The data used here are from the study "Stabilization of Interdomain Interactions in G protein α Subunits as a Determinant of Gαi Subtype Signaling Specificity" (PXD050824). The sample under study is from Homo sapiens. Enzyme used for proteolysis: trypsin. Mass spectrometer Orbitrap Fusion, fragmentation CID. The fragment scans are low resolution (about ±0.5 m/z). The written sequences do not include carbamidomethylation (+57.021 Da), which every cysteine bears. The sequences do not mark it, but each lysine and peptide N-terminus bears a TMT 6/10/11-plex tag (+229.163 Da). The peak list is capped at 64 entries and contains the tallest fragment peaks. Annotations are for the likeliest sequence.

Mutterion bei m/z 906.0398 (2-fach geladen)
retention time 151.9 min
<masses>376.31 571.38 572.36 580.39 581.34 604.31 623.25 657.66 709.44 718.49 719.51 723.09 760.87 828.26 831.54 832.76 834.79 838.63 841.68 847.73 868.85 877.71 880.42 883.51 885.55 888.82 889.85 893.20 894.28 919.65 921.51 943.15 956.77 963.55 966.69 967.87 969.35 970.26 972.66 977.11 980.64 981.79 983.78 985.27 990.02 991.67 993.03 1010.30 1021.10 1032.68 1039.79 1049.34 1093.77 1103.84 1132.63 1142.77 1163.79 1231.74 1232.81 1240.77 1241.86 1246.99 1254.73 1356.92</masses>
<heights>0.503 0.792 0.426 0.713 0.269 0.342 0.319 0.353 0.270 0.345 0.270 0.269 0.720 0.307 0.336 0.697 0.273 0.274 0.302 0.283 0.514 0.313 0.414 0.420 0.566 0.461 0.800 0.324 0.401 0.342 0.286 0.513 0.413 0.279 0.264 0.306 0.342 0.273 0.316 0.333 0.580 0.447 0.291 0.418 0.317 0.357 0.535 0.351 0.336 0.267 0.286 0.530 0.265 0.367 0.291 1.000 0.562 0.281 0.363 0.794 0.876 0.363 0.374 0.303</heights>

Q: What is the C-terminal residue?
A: Lysine, written K.

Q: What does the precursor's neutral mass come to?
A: 1810.065 Da [(m/z − 1.00728) × 2].

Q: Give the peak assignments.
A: y1 376.31, y3 580.39, y4 709.44, y7 980.64, y8 1093.77, y9 1240.77, b3 571.38, b4 718.49, b5 831.54, b9 1231.74, y7-NH3 963.55, y3 M+1 581.34, y7 M+1 981.79

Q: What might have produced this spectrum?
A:
- IIDFLSALEGFK [0.99]

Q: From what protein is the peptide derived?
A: DNA mismatch repair protein Msh6 (MSH6, P52701), residues 855 to 866.

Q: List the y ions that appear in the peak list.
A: y1, y3, y4, y7, y8 and y9.

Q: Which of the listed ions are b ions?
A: b3, b4, b5 and b9.

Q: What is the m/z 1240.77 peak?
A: m/z 1240.77 is assigned as y9, that is, the last 9 residues (FLSALEGFK), charge 1+.